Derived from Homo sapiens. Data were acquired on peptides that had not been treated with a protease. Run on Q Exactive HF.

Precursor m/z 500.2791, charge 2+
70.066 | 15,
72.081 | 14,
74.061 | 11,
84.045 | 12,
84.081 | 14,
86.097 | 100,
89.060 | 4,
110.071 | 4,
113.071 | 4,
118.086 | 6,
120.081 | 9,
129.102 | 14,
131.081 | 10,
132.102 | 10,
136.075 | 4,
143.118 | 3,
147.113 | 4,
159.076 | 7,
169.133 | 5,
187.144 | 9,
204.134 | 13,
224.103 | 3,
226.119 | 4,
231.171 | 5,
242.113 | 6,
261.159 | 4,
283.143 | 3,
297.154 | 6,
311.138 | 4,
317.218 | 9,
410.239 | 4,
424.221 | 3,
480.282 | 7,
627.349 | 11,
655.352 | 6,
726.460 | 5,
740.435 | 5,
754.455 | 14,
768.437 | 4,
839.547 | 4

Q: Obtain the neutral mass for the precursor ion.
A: M = (m/z − 1.00728) × 2 = 998.544 Da.

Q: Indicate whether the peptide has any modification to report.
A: No modifications to list.

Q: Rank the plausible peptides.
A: {"ASTLFYLGK": 0.99}

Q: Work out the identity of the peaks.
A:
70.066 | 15 unassigned,
72.081 | 14 unassigned,
74.061 | 11 immonium T,
84.045 | 12 unassigned,
84.081 | 14 immonium K-NH3,
86.097 | 100 immonium L/I,
89.060 | 4 unassigned,
110.071 | 4 unassigned,
113.071 | 4 unassigned,
118.086 | 6 unassigned,
120.081 | 9 immonium F,
129.102 | 14 y1-H2O,
131.081 | 10 a2,
132.102 | 10 unassigned,
136.075 | 4 immonium Y,
143.118 | 3 unassigned,
147.113 | 4 y1,
159.076 | 7 b2,
169.133 | 5 unassigned,
187.144 | 9 unassigned,
204.134 | 13 y2,
224.103 | 3 unassigned,
226.119 | 4 unassigned,
231.171 | 5 unassigned,
242.113 | 6 b3-H2O,
261.159 | 4 LF internal,
283.143 | 3 FY-CO internal,
297.154 | 6 unassigned,
311.138 | 4 FY internal,
317.218 | 9 y3,
410.239 | 4 unassigned,
424.221 | 3 LFY internal,
480.282 | 7 y4,
627.349 | 11 y5,
655.352 | 6 unassigned,
726.460 | 5 unassigned,
740.435 | 5 y6,
754.455 | 14 unassigned,
768.437 | 4 unassigned,
839.547 | 4 unassigned

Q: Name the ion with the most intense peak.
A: m/z 86.097 is identified as immonium L/I, representing the immonium ion of leucine or isoleucine.

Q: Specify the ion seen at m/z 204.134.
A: At m/z 204.134: y2, corresponding to the last 2 residues (GK), charge 1+.

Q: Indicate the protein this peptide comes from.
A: Sterile alpha motif domain-containing protein 9-like (SAMD9L, Q8IVG5), residues 1472 to 1480.

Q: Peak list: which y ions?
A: y1, y2, y3, y4, y5 and y6.